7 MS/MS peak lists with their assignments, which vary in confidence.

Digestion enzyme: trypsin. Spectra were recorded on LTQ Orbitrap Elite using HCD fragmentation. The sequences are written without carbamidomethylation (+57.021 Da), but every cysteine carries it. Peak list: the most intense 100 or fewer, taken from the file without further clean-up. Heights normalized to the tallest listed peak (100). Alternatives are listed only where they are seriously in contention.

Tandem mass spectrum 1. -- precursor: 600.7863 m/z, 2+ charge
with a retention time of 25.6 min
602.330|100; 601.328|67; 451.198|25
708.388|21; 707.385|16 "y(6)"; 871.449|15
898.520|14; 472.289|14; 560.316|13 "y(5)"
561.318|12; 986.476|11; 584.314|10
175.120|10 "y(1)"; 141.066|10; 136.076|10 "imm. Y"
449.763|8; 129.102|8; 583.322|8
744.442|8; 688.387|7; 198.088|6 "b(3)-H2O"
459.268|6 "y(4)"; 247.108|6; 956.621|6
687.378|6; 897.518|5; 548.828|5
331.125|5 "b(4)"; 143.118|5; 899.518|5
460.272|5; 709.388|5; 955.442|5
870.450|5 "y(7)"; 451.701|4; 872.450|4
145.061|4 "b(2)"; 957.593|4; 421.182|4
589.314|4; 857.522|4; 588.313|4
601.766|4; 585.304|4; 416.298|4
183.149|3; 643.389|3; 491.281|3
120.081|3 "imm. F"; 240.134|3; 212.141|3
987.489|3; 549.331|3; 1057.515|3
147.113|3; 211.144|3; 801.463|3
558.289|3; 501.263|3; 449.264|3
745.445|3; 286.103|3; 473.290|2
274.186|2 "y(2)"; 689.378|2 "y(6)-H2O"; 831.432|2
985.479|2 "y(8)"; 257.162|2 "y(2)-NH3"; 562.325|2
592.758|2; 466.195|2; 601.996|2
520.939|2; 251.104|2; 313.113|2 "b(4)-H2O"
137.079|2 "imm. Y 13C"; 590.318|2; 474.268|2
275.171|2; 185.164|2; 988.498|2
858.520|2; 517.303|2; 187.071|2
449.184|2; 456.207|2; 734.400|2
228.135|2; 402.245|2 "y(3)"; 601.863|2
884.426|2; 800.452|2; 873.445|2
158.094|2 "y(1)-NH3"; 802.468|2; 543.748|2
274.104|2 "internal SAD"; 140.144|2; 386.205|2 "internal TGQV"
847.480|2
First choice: GSADYFTGQVR
Conf.: firm
Other possibilities: none in contention
Modifications: none
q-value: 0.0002
Observed mass: 1199.558 Da

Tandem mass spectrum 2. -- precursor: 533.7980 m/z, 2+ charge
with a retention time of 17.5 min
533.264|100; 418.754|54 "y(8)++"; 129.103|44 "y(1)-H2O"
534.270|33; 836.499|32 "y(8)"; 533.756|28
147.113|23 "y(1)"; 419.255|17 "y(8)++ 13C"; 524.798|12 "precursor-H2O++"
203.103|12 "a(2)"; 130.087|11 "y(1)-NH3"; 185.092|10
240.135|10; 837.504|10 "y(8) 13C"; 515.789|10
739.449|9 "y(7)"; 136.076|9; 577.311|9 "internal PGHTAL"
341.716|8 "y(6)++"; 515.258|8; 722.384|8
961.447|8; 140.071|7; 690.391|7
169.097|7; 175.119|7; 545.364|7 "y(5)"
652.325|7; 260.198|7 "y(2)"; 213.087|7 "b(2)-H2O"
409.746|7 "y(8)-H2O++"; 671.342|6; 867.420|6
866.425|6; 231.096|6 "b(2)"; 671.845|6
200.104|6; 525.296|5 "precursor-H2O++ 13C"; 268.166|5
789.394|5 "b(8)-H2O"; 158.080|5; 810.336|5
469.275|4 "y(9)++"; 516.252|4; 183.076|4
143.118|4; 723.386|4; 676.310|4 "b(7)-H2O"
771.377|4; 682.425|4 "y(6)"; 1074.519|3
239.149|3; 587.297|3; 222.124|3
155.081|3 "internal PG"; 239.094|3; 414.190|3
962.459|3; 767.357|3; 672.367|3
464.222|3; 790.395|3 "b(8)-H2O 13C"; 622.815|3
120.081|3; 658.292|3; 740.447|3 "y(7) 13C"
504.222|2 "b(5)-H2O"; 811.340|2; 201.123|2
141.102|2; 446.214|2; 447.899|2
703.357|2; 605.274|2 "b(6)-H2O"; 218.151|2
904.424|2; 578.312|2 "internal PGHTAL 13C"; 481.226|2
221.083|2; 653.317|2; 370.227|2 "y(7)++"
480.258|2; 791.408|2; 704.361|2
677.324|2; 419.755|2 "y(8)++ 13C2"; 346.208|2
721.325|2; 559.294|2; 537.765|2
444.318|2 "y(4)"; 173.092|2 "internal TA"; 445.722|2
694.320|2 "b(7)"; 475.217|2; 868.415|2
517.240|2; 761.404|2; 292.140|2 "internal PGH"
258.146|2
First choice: ETPGHTALLK
Conf.: firm
Other possibilities: none in contention
Modifications: none
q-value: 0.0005
Observed mass: 1065.581 Da

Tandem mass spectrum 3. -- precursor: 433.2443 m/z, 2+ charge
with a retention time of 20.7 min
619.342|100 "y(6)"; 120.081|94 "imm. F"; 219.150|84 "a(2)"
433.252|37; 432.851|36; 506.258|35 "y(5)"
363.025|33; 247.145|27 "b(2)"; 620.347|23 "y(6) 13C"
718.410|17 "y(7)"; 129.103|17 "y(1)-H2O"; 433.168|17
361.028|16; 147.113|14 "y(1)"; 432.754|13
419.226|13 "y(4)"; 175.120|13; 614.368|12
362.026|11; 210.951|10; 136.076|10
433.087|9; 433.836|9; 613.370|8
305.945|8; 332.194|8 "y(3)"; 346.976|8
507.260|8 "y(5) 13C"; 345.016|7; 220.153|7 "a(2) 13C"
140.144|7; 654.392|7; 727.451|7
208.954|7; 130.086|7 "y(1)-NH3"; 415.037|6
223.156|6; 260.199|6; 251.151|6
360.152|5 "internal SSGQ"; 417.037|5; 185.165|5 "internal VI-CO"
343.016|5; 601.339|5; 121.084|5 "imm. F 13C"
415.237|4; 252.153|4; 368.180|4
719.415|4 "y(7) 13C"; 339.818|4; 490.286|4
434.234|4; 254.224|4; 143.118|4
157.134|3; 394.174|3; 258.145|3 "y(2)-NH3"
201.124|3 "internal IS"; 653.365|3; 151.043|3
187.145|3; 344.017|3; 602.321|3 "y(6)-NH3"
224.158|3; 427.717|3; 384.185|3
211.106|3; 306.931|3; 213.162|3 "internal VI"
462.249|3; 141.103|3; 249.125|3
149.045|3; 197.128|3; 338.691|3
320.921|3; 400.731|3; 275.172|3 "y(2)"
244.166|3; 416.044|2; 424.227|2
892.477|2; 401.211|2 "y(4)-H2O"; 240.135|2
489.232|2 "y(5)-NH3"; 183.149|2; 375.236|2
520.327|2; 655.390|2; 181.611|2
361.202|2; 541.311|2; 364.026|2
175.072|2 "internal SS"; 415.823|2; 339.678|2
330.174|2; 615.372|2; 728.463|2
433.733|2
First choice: FVISSGQK
Conf.: firm
Other possibilities: none in contention
Modifications: none
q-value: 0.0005
Observed mass: 864.474 Da

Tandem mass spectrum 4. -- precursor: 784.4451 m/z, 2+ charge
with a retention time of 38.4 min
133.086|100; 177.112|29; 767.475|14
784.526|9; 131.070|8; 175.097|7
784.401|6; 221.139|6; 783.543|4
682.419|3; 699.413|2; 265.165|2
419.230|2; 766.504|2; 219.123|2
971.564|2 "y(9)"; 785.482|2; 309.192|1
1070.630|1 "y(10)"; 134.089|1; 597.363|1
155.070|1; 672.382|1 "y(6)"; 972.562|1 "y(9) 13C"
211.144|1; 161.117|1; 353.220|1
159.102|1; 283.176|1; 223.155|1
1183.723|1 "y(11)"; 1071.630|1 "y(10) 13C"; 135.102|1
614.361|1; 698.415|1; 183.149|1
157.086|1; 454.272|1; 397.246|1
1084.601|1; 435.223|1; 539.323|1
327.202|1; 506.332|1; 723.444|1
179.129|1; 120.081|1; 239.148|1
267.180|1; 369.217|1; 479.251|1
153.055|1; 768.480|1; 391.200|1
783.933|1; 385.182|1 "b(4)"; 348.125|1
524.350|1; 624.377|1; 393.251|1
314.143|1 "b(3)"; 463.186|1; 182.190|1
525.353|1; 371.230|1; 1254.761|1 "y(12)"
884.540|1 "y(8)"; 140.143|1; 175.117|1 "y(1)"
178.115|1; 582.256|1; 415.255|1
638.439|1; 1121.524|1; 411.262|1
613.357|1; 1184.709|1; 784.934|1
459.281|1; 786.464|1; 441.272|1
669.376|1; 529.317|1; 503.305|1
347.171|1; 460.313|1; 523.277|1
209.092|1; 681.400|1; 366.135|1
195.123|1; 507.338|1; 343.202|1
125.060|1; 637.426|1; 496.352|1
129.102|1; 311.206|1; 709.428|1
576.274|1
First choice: ANQALVSVLGQIAQR
Conf.: tentative
Other possibilities: none in contention
Observed mass: 1566.876 Da

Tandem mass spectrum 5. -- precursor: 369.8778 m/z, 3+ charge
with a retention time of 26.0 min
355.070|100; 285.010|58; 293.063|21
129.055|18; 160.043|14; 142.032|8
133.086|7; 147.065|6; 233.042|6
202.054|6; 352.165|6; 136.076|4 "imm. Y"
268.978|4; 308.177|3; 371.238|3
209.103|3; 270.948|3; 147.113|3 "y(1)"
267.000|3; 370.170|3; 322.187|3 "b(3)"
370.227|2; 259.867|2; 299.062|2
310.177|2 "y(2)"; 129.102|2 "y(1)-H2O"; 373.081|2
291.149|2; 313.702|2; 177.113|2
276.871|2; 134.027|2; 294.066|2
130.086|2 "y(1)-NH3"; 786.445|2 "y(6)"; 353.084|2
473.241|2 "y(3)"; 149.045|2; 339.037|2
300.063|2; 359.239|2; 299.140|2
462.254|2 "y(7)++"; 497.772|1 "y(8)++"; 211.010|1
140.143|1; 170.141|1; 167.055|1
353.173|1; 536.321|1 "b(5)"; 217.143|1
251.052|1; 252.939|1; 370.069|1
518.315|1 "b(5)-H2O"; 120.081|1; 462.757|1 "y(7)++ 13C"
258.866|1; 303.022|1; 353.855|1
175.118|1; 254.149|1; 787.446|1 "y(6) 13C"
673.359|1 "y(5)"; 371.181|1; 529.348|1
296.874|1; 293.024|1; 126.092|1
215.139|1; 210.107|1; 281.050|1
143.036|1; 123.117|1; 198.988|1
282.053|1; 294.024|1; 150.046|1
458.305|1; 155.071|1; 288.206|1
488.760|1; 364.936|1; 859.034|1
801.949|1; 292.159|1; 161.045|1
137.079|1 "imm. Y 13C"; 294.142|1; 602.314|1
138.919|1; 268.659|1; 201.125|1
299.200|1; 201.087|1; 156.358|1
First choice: LAHLTVYYK
Conf.: good
Other possibilities: none in contention
Modifications: none
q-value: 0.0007
Observed mass: 1106.612 Da

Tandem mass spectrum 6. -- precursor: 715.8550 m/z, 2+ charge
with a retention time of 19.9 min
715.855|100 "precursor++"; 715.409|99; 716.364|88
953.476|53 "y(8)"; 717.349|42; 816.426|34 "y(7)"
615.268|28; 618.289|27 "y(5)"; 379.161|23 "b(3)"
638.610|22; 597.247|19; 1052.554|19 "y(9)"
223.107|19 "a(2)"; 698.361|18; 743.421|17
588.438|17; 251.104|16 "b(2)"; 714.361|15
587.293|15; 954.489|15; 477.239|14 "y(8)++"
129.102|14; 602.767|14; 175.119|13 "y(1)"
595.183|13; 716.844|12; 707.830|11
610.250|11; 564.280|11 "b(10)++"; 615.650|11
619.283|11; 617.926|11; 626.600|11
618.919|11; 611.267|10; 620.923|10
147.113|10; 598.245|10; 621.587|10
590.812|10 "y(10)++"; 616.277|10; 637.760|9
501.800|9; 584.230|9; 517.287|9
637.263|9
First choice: SYQVHVVGEQER
Conf.: firm
Other possibilities: none in contention
Modifications: none
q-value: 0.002
Observed mass: 1429.695 Da

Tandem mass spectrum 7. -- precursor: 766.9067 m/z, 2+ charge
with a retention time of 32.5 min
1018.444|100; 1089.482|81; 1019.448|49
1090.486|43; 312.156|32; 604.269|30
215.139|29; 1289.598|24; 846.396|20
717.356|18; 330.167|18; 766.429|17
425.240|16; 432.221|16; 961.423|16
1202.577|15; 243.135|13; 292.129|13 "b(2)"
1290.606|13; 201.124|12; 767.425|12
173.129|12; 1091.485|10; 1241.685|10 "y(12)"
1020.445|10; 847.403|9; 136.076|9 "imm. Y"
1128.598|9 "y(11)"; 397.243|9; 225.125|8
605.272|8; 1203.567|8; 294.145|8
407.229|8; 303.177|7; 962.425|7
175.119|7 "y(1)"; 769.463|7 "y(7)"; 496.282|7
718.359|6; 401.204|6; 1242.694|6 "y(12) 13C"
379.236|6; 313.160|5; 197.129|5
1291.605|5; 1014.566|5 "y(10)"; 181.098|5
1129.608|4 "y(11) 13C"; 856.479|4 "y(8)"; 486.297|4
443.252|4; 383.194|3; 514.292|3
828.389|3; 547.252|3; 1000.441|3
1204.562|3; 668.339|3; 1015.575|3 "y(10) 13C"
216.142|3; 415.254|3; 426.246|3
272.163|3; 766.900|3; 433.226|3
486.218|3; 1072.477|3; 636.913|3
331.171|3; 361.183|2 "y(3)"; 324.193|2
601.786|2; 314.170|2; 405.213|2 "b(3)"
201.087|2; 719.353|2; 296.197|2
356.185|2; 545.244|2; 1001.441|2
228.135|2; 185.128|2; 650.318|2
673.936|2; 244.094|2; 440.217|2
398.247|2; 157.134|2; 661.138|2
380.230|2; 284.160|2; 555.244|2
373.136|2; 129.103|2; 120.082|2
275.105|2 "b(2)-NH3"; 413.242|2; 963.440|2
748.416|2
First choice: YQLNGTSPVLVEGR
Conf.: good
Other possibilities: none in contention
Modifications: none
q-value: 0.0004
Observed mass: 1531.799 Da